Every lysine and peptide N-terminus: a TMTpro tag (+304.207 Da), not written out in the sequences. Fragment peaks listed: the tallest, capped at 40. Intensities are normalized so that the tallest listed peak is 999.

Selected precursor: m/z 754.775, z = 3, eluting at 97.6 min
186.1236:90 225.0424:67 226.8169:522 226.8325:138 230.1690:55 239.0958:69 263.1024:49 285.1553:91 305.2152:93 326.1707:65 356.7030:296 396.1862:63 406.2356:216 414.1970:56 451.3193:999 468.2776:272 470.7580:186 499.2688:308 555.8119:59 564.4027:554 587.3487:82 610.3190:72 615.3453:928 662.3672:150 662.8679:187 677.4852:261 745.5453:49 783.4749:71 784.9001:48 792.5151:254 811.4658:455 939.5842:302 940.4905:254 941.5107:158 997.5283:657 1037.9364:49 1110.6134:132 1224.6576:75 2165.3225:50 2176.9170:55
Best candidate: YFPVEGLNVFDLLK
Estimated confidence: almost certain
Alternatives: none
Modified residues: only the fixed ones; Elemental formula: C97[13C]14H170N18[15N]4O27; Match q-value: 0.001; Species: Bdellovibrio bacteriovorus
What each peak is:
y1: 451.3193
b2: 615.3453
b6: 997.5283
y2: 564.4027
b4: 811.4658
y5: 939.5842
b1: 468.2776
y3: 677.4852
y4: 792.5151
b7: 1110.6134
tag ion: 305.2152
int. GLN: 285.1553
a2: 587.3487
b8: 1224.6576
int. PVEGLN: 610.3190
a4: 783.4749
int. PVE: 326.1707
int. EGLN: 414.1970
int. FD: 263.1024

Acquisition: The sample was obtained from Bdellovibrio bacteriovorus HD100. Sample details: strain: HD100 and K-12 MG1655; material: cell pellet; genotype: wild type; medium: Ca/HEPES buffer. Proteins were cut into peptides with trypsin. MS instrument: Orbitrap Fusion Lumos.